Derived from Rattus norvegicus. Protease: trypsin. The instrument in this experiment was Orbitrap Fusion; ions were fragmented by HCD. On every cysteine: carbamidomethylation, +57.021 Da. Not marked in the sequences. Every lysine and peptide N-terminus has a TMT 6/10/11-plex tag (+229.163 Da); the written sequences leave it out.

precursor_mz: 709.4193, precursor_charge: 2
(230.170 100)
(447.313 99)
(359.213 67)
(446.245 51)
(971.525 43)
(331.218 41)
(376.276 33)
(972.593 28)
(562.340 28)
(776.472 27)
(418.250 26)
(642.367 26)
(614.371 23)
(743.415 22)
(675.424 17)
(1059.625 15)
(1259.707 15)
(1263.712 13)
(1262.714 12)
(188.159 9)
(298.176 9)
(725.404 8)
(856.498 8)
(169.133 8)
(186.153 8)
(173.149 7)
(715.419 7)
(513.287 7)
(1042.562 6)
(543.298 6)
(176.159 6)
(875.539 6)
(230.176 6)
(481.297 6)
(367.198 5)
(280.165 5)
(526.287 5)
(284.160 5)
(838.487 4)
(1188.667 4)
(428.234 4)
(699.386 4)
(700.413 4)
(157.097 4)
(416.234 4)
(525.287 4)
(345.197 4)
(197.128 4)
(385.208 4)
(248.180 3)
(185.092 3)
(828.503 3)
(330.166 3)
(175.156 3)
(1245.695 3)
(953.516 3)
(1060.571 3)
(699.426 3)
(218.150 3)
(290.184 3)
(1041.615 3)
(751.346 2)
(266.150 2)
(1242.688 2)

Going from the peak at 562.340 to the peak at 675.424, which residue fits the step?
A difference of 113.084 is observed; it matches leucine or isoleucine (L/I), residue mass 113.084.

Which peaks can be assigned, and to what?
* 376.276 = y1 +K
* 447.313 = y2 +A
* 562.340 = y3 +D
* 675.424 = y4 +L
* 776.472 = y5 +T
* 875.539 = y6 +V
* 972.593 = y7 +P
* 1059.625 = y8 +S
* 359.213 = b1 +E
* 446.245 = b2 +S
* 543.298 = b3 +P
* 642.367 = b4 +V
* 743.415 = b5 +T
* 856.498 = b6 +L
* 971.525 = b7 +D
* 1042.562 = b8 +A
* 1041.615 = y8-H2O
* 428.234 = b2-H2O
* 525.287 = b3-H2O
* 725.404 = b5-H2O
* 838.487 = b6-H2O
* 953.516 = b7-H2O
* 331.218 = a1
* 418.250 = a2
* 614.371 = a4
* 715.419 = a5
* 828.503 = a6
* 700.413 = precursor-H2O++
* 157.097 = int(SP-CO)
* 169.133 = int(PV-CO)
* 185.092 = int(SP)
* 197.128 = int(PV)
* 266.150 = int(SPV-H2O)
* 280.165 = int(PVT-H2O)
* 284.160 = int(SPV)
* 298.176 = int(PVT)
* 330.166 = int(TLD)
* 385.208 = int(SPVT)
* 526.287 = int(PVTLD)
* 230.170 = tag ion

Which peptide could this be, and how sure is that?
ESPVTLDAK [0.99]

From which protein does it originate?
TP53-binding protein 1 (Tp53bp1, F1M842), residues 859 to 867.

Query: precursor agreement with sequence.
The error is +0.7 ppm relative to the theoretical m/z of 709.4188.